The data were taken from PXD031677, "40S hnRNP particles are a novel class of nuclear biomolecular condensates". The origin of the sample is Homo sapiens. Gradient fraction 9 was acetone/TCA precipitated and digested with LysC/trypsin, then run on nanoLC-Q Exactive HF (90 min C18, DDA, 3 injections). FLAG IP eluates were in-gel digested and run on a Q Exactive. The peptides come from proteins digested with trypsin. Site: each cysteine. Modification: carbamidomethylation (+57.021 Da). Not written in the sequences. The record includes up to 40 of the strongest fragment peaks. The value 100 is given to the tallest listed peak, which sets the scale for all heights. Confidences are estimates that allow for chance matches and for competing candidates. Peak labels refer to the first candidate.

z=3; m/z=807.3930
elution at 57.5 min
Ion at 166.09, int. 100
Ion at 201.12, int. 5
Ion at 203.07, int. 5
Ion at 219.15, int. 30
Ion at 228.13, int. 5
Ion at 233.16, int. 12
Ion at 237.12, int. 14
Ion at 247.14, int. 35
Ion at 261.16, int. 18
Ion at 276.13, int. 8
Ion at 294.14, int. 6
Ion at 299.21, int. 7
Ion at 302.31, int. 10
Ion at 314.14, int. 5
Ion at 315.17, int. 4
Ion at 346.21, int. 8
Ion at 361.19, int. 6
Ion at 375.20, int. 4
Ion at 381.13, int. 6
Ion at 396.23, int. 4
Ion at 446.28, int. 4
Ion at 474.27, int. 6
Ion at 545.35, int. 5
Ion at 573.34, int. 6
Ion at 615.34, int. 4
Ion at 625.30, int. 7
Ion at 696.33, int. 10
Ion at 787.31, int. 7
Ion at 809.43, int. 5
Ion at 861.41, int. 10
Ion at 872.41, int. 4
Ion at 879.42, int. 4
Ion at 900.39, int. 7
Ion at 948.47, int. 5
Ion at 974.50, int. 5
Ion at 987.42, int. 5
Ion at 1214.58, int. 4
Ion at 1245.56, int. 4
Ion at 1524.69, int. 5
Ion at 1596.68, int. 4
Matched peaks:
166.09: y1 +F
237.12: y2 +A
294.14: y3 +G
861.41: y7
974.50: y8 +I
247.14: b2 +VF
346.21: b3 +V
573.34: b6 +GGL
276.13: y3-H2O
1214.58: y10-NH3
219.15: a2
545.35: a6
201.12: int LS
228.13: int GGL
314.14: int PDT
315.17: int GGLS
361.19: int FVGG
Suggested sequence: VFVGGLSPDTSEEQIKEYFGAF
P(correct): 0.90
Mods: none; Intensity explained: 64%; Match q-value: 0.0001; Protein: Heterogeneous nuclear ribonucleoprotein D-like (HNRNPDL, O14979); Residues: 235-256; Species: Homo sapiens; Termini: one end was not made by the enzyme